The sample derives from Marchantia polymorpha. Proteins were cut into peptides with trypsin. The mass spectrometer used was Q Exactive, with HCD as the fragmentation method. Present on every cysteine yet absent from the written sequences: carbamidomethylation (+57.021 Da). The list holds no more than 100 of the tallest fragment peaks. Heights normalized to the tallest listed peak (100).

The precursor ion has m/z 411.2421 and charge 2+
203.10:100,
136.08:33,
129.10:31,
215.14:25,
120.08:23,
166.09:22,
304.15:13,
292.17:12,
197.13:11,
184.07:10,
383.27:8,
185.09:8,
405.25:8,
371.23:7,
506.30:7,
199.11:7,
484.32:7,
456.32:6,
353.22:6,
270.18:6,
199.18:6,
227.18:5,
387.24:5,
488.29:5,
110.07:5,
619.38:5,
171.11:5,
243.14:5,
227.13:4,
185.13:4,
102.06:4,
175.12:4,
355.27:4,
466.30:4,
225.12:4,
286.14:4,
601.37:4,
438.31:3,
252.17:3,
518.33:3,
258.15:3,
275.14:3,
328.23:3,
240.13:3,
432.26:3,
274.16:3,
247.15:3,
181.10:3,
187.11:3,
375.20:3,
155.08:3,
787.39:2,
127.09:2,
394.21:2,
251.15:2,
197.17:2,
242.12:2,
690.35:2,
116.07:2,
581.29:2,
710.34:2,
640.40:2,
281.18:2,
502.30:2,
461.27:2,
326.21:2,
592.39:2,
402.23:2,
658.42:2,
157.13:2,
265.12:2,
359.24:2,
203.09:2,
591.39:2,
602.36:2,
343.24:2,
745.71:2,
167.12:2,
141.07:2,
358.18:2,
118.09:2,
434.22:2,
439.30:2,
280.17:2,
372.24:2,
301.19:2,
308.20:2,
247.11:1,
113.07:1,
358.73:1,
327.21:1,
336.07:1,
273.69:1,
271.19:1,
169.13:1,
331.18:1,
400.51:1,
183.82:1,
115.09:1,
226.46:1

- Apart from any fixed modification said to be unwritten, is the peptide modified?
  Modifications to report: none.

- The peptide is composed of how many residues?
  The peptide is 7 residues long.

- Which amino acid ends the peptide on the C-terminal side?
  S, serine.

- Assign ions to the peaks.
  imm(Y) (136.08), y2-18 (185.09), y2 (203.10), b2-18 (274.16), b2-17 (275.14), y3-18 (286.14), b2 (292.17), b5-18(2+) (301.19), y3 (304.15), LIT internal (328.23), KLI internal (355.27), b6(2+) (358.73), b3-18 (387.24), b3 (405.25), KLIT internal (456.32), b4 (518.33), b5-18 (601.37), b5-17 (602.36), b5 (619.38), y6-18 (640.40), y6 (658.42)

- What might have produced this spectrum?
  YKLITPS - 0.98

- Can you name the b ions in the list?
  b2, b3, b4, b5 and b6.

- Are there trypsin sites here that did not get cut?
  Yes; the enzyme missed 1, after K2.

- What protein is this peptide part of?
  40S ribosomal protein S25 (AXG93_136s1190, A0A176W4Z5), residues 103 to 109 (shared; other genes: 1).

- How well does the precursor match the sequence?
  m/z (calc) = 411.2420; error = +0.2 ppm.